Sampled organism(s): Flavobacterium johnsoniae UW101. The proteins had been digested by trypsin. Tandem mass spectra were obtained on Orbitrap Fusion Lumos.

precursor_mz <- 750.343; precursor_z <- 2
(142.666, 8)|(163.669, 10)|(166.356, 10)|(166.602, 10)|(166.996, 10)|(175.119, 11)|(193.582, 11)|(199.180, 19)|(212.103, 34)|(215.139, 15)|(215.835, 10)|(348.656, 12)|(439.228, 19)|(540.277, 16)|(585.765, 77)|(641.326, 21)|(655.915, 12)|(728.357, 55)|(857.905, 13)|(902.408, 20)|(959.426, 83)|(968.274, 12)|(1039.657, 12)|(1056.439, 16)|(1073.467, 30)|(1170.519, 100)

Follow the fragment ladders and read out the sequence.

Precursor (2+) at m/z 750.343: neutral mass 1498.671 Da.

We read the y series from the C-terminus, starting from water plus a proton (19.018):
y1 175.119: +156.101 = R
y3 439.228: +264.109 = tentatively T + Y, order unknown
y4 540.277: +101.049 = T
y5 641.326: +101.049 = T
y6 728.357: +87.031 = S
y? 902.408: +174.051 = possibly S + S
y? 959.426: +57.018 = G
y? 1073.467: +114.041 = N
y? 1170.519: +97.052 = P
Last y ion to whole peptide (MH+): 329.16 = a stretch of undetermined residues

Putting the steps together: [329.16]PNG[174.051]STT[264.109]R. This is not a full sequence.

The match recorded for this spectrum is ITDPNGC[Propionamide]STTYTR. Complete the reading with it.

Gap 329.16 -> ITD (329.159)
Gap 174.051 -> C[Propionamide] (174.046)
Gap 264.109 -> YT (264.111)
Total: 1498.672 Da calculated, 1498.671 Da from the precursor.

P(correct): 0.90
Peak identities: 175.119 y1 +R | 439.228 y3 +YT | 540.277 y4 +T | 641.326 y5 +T | 728.357 y6 +S | 902.408 y7 +C[Propionamide] | 959.426 y8 +G | 1073.467 y9 +N | 1170.519 y10 +P | 585.765 y10++ | 215.139 b2 +IT | 1056.439 y9-NH3 | 212.103 PN internal